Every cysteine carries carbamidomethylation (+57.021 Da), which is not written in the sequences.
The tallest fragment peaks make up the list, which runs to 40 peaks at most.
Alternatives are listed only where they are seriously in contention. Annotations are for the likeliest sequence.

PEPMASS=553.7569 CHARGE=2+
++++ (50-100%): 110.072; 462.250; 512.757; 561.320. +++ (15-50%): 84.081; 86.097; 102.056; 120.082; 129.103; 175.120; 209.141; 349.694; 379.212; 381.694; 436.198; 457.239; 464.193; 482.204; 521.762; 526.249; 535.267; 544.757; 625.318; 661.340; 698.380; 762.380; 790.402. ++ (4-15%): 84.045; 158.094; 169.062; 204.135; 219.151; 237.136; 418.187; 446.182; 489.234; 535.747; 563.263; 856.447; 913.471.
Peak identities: 84.05 [imm. E-H2O], 102.06 [a(1)], 110.07 [imm. H], 120.08 [imm. F], 158.09 [y(1)-NH3], 169.06 [b(2)-H2O], 175.12 [y(1)], 349.69 [y(6)-CH4SO++], 379.21 [y(3)], 381.69 [y(6)++], 457.24 [y(9)-CH4SO++], 462.25 [y(4)-CH4SO], 464.19 [b(5)-H2O], 482.20 [b(5)], 489.23 [y(9)++], 521.76 [precursor-CH4SO++], 526.25 [y(4)], 544.76 [precursor-H2O++], 561.32 [y(5)-CH4SO], 563.26 [b(6)-H2O], 625.32 [y(5)], 698.38 [y(6)-CH4SO], 762.38 [y(6)], 856.45 [y(8)-CH4SO], 913.47 [y(9)-CH4SO]
Matches:
  EGGTHVM[Oxidation]GFR (secure)
Calculated monoisotopic mass: 1105.4975 Da

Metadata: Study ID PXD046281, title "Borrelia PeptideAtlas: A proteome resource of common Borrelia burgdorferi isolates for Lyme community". The sample is from Borreliella burgdorferi. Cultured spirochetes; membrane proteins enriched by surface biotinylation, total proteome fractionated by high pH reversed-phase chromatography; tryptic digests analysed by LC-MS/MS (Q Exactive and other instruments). The sample: run type: fraction series; strain: B31-5A4; extract: total proteome, high pH reversed-phase fractionation; fraction: fraction 2.